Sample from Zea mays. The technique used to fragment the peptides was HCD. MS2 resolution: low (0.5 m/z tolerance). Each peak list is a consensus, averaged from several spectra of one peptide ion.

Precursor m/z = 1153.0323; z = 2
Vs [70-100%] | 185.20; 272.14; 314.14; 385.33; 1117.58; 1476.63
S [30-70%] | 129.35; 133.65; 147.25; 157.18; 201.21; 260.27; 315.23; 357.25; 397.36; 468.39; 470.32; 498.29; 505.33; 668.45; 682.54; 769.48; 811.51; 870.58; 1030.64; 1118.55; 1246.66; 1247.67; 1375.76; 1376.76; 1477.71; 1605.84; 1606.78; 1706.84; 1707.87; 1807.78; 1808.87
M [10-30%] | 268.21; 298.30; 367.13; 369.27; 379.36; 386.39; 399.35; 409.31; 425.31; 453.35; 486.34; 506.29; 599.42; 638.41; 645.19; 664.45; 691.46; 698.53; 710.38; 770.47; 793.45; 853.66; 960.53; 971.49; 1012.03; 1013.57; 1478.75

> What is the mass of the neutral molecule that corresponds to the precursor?
Taking the proton mass 1.00728 off the m/z and then multiplying by 2 gives 2304.050 Da.

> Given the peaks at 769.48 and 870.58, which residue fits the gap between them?
Here the gap is 101.10, a match for threonine (T) with its residue mass of 101.05.

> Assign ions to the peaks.
y(1)+: 147.25
y(2)+: 260.27
y(4)+: 505.33
y(5)+: 668.45
y(6)+: 769.48
y(7)+: 870.58
y(8)+: 1030.64
y(9)+: 1117.58
y(10)+: 1246.66
y(11)+: 1375.76
y(12)+: 1476.63
y(13)+: 1605.84
y(14)+: 1706.84
y(15)+: 1807.78
b(2)+: 185.20
b(3)+: 314.14
b(4)+: 385.33
b(5)+: 498.29
b(6)+: 599.42
y(8)-NH3+: 1013.57
b(7)-H2O+: 682.54
b(8)-H2O+: 811.51
a(2)+: 157.18
b(4)+ 13C: 386.39
y(4)+ 13C: 506.29
y(6)+ 13C: 770.47
y(9)+ 13C: 1118.55
y(10)+ 13C: 1247.67
y(11)+ 13C: 1376.76
y(12)+ 13C: 1477.71
y(13)+ 13C: 1606.78
y(14)+ 13C: 1707.87
y(15)+ 13C: 1808.87

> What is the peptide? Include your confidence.
LAEALTTETEESC[Carbamidomethyl]TTYNMLK
Confidence: 0.99

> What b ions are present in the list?
b2, b3, b4, b5 and b6.